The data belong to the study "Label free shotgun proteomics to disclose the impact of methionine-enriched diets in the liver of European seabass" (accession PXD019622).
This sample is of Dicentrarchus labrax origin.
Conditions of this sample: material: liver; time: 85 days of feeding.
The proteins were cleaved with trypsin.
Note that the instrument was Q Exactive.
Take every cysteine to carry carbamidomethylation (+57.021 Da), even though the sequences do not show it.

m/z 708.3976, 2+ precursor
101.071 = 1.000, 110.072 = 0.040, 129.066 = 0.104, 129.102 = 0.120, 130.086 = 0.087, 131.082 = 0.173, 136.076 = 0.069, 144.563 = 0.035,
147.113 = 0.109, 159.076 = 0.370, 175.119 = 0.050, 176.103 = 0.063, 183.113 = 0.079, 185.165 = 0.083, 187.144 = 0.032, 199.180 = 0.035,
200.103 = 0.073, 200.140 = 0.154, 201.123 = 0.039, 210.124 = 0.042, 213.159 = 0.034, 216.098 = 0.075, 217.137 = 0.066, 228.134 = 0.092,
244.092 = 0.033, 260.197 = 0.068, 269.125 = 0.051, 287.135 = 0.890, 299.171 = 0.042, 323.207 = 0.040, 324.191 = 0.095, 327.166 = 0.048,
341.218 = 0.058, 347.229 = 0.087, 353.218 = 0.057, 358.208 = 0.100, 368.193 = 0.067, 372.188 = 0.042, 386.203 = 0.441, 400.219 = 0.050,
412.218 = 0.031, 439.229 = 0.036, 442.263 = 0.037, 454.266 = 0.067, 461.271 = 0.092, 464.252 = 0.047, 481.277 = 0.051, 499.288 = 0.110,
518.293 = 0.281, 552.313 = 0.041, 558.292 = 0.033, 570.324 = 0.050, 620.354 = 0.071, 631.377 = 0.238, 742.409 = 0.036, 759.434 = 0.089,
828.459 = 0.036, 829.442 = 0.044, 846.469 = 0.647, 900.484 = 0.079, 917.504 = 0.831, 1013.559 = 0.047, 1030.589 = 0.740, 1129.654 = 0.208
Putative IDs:
- SAQVLASQLGNSLK (99%)
Mods: none | Precursor error: +1.9 ppm | Cleavages seen: 12 of 13 | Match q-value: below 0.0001 | Protein's organism: Dicentrarchus labrax | Precursor neutral mass: 1414.781 Da | Residues the ladder does not order: S1-A2
Peak assignments: 147.11 -> y1 | 260.20 -> y2 | 347.23 -> y3 | 461.27 -> y4 | 518.29 -> y5 | 631.38 -> y6 | 759.43 -> y7 | 846.47 -> y8 | 917.50 -> y9 | 1030.59 -> y10 | 1129.65 -> y11 | 159.08 -> b2 | 287.14 -> b3 | 386.20 -> b4 | 499.29 -> b5 | 570.32 -> b6 | 129.10 -> y1-H2O | 130.09 -> y1-NH3 | 742.41 -> y7-NH3 | 828.46 -> y8-H2O | 829.44 -> y8-NH3 | 900.48 -> y9-NH3 | 1013.56 -> y10-NH3 | 620.35 -> y12-H2O(2+) | 269.13 -> b3-H2O | 368.19 -> b4-H2O | 481.28 -> b5-H2O | 552.31 -> b6-H2O | 131.08 -> a2 | 358.21 -> a4 | 183.11 -> SL-H2O internal | 185.17 -> VL-CO internal | 200.10 -> AQ internal | 200.14 -> QV-CO internal | 201.12 -> SL internal | 213.16 -> VL internal | 216.10 -> SQ internal | 228.13 -> QV internal | 299.17 -> AQV internal | 341.22 -> QVL internal | 372.19 -> LGNS internal | 400.22 -> LASQ internal | 101.07 -> imm Q